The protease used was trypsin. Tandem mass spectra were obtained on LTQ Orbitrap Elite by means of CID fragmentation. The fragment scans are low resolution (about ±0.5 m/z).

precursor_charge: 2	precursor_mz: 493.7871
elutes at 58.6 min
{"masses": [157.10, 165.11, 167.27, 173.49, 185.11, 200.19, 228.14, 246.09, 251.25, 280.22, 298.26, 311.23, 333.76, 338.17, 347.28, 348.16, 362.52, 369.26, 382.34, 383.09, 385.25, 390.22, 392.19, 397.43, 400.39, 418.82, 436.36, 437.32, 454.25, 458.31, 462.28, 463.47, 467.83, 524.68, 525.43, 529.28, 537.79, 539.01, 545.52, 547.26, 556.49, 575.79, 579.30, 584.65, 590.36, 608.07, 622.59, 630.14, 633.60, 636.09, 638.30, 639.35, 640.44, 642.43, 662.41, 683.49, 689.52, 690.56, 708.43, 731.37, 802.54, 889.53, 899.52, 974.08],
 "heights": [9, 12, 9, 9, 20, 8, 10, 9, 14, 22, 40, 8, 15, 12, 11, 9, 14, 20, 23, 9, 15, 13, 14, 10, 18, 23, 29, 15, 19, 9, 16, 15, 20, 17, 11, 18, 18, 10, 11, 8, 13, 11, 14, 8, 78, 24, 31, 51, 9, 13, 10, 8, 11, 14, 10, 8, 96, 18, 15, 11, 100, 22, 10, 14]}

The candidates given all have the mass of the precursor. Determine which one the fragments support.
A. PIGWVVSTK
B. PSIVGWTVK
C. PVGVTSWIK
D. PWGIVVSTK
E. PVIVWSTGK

PSIVGWTVK, listed as B.

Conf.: 99%
Ion assignments: 246.09: y2 +VK, 347.28: y3 +T, 590.36: y5 +GW, 689.52: y6 +V, 802.54: y7 +I, 889.53: y8 +S, 185.11: b2 +PS, 298.26: b3 +I, 454.25: b5 +VG, 640.44: b6 +W, 280.22: b3-H2O, 157.10: a2, 436.36: b5-H2O or y8-H2O++, 690.56: y6 isotope